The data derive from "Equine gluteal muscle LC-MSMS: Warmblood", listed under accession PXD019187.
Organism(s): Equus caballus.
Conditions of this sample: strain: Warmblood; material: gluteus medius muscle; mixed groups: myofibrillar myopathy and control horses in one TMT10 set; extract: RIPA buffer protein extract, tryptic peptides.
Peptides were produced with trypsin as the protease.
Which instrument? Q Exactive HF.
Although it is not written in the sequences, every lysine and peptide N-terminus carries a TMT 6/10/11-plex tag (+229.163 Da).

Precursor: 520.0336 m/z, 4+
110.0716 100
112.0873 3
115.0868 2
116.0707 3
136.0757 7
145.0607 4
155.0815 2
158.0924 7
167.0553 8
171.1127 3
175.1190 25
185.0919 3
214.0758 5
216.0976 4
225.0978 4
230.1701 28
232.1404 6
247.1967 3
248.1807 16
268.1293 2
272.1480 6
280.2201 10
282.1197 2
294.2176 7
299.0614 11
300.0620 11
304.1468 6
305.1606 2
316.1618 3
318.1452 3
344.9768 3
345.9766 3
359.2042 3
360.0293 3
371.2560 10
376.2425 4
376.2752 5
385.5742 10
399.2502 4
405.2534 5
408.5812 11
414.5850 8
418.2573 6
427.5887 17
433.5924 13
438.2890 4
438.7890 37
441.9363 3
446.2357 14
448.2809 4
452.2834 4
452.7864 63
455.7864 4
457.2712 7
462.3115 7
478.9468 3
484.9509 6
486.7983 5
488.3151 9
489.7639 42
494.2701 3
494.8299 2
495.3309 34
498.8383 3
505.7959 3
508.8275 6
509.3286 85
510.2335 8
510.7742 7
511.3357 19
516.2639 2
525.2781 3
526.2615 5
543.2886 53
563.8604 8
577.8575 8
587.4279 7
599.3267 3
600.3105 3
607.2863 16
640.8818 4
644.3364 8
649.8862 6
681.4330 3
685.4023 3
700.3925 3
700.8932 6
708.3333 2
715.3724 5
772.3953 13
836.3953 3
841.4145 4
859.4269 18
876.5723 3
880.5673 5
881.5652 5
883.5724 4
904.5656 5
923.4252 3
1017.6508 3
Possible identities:
- KPGYLHSGATPSTM[Oxidation]R (prob. 0.99)
Modifications: oxidation on M14; Molecular formula: C85[13C]8H151N23[15N]2O26S; Calculated mass: 2076.1192 Da; Error: -6.7 ppm; Explained intensity: 59%; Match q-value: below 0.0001; Species: Equus caballus; Order taken from the database: P2-G3, S12-M14
Ion assignments: 110.0716 -> imm(H), 112.0873 -> imm(R-NH3), 136.0757 -> imm(Y), 145.0607 -> internal SG, 155.0815 -> internal PG, 158.0924 -> y1-NH3, 175.1190 -> y1, 185.0919 -> internal PS, 216.0976 -> internal SGA, 225.0978 -> internal HS, 230.1701 -> cleaved tag, 272.1480 -> y5-CH4SO++, 282.1197 -> internal HSG, 294.2176 -> b1++, 304.1468 -> y5++, 318.1452 -> internal PGY, 359.2042 -> y3-CH4SO, 371.2560 -> b3++, 385.5742 -> b6+++, 414.5850 -> b7+++, 433.5924 -> b8+++, 446.2357 -> y4-CH4SO, 452.7864 -> b4++, 457.2712 -> b9+++, 509.3286 -> b5++, 510.2335 -> y4, 543.2886 -> y5-CH4SO, 577.8575 -> b6++, 587.4279 -> b1, 607.2863 -> y5, 640.8818 -> b8-H2O++, 644.3364 -> y6-CH4SO, 649.8862 -> b8++, 685.4023 -> b9++, 708.3333 -> y6, 715.3724 -> y7-CH4SO, 772.3953 -> y8-CH4SO, 836.3953 -> y8, 859.4269 -> y9-CH4SO, 876.5723 -> a4, 904.5656 -> b4, 923.4252 -> y9, 1017.6508 -> b5